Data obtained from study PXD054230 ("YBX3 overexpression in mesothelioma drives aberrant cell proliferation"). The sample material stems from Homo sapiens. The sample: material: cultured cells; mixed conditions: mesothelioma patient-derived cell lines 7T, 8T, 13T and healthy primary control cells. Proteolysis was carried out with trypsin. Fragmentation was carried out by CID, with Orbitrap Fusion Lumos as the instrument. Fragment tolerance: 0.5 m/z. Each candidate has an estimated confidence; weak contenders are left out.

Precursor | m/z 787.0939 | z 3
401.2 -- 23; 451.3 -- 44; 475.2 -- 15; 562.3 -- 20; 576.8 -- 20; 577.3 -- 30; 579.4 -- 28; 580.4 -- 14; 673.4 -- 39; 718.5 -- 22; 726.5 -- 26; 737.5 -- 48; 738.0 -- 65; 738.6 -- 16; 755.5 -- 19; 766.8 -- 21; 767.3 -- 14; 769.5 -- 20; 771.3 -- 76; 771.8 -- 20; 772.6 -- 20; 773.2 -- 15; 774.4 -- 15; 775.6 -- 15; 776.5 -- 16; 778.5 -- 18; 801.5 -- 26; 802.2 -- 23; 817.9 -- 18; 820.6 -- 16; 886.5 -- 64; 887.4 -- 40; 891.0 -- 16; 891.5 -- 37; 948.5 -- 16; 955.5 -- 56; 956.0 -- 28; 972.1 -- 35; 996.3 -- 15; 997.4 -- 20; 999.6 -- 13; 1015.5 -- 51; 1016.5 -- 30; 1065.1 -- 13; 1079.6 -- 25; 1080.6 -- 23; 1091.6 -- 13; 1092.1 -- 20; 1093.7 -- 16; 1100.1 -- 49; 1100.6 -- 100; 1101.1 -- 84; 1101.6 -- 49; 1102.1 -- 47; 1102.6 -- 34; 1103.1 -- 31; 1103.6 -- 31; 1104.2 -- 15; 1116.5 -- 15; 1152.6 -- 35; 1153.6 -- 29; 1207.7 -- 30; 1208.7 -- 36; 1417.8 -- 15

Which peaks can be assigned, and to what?
* 451.3 = y1
* 562.3 = y2-NH3
* 576.8 = y6(2+)
* 579.4 = y2
* 580.4 = y2 M+1
* 673.4 = b10(2+)
* 718.5 = b5
* 726.5 = y3
* 737.5 = b11(2+)
* 771.3 = y9(2+)
* 801.5 = b6-H2O
* 817.9 = b12(2+)
* 886.5 = y4
* 887.4 = y4 M+1
* 891.0 = b13(2+)
* 1015.5 = y5
* 1016.5 = y5 M+1
* 1079.6 = b8
* 1152.6 = y6
* 1153.6 = y6 M+1
* 1207.7 = b9

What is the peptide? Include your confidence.
[+304.2071]-ISAAATFIQHEC[+57.0215]FQK[+304.2071]
Assignment confidence: secure, 99%
Runners-up: -

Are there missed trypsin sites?
There are none.

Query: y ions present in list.
y1, y2, y3, y4, y5, y6 and y9.

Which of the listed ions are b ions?
b5, b8, b9, b10, b11, b12 and b13.

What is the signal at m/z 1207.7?
m/z 1207.7 is due to b9, that is, the first 9 residues (ISAAATFIQ), charge 1+.